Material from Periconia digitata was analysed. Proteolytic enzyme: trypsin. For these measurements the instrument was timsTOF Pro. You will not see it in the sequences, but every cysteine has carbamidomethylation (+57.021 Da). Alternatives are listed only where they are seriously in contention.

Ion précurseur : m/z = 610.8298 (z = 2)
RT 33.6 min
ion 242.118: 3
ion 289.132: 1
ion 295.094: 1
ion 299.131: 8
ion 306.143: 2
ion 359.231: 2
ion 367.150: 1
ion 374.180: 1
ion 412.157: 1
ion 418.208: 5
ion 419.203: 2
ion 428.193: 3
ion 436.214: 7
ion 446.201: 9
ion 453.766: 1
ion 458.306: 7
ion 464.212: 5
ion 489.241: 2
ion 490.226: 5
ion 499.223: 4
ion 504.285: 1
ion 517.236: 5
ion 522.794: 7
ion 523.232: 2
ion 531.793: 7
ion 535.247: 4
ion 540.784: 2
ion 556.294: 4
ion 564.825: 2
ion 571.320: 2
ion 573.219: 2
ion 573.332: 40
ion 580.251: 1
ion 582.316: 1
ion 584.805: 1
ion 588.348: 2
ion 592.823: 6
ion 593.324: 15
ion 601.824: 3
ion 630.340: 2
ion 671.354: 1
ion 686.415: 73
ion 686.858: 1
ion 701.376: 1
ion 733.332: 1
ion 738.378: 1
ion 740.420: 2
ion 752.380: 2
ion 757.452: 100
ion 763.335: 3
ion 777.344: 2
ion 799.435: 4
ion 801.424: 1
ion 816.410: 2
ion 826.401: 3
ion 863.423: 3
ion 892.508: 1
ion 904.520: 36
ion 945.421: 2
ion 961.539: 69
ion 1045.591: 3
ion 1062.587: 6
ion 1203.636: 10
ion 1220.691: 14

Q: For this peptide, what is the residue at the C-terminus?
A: Arginine [R].

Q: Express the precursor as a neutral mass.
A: 1219.645 Da, the result of (m/z minus 1.00728) times 2.

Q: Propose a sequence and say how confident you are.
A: GTTGFALDVLAR (0.99)

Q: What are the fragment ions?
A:
757.452,y7
686.415,y6
961.539,y9
573.332,y5
904.520,y8
446.201,b5-H2O
299.131,b4-H2O
436.214,a5
458.306,y4
522.794,y10-H2O++
531.793,y10++
1062.587,y10
517.236,b6-H2O
464.212,b5
535.247,b6
601.824,p-H2O++
740.420,y7-NH3
306.143,internal-TGF
582.316,y11++

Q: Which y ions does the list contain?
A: y4, y5, y6, y7, y8, y9, y10 and y11.

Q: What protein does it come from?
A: Probable Xaa-Pro aminopeptidase P (PDIGIT_LOCUS6331, A0A9W4UBJ9), residues 496 to 507.

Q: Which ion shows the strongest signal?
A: The ion observed at m/z 757.452 is y7. It represents the last 7 residues (ALDVLAR), charge 1+.

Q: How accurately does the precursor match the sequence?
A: The m/z should be 610.8353 in theory, so the error is -9.0 ppm.